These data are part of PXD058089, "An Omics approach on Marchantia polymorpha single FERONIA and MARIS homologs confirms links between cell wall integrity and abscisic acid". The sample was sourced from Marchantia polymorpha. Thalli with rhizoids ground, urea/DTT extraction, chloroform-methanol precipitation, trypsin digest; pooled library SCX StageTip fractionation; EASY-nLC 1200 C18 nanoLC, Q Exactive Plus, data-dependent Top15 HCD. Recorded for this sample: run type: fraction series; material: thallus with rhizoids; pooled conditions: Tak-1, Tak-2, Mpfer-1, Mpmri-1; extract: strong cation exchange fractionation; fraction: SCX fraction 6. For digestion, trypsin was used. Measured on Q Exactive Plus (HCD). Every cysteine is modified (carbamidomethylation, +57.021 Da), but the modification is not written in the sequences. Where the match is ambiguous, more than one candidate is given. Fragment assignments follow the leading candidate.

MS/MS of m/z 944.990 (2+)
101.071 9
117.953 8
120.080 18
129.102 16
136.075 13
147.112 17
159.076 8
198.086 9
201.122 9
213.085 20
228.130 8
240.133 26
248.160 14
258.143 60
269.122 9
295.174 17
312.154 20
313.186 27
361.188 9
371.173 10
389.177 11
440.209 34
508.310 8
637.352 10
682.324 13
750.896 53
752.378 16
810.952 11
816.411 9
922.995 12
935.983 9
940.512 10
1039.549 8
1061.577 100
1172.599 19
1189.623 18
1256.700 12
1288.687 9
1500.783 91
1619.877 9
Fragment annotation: imm. Q = 101.071; imm. F = 120.080; a2 = 129.102; y1 = 147.112; int(GT) = 159.076; int(PD) = 213.085; b3-H2O = 240.133; y2 = 248.160; b3 = 258.143; int(PDV) = 312.154; b4-H2O = 371.173; int(PDVQ) = 440.209; y4 = 508.310; y5 = 637.352; b7-H2O = 682.324; y13++ = 750.896; y6 = 752.378; y14++ = 816.411; prec-H2O++ = 935.983; y9 = 1061.577; y13 = 1500.783
Suggested sequence: VGTMPDVQPLVDEFITK
Probability correct: 0.99
Calculated mass: 1887.9652 Da
Share of listed intensity explained: 71%
Neutral mass: 1887.965 Da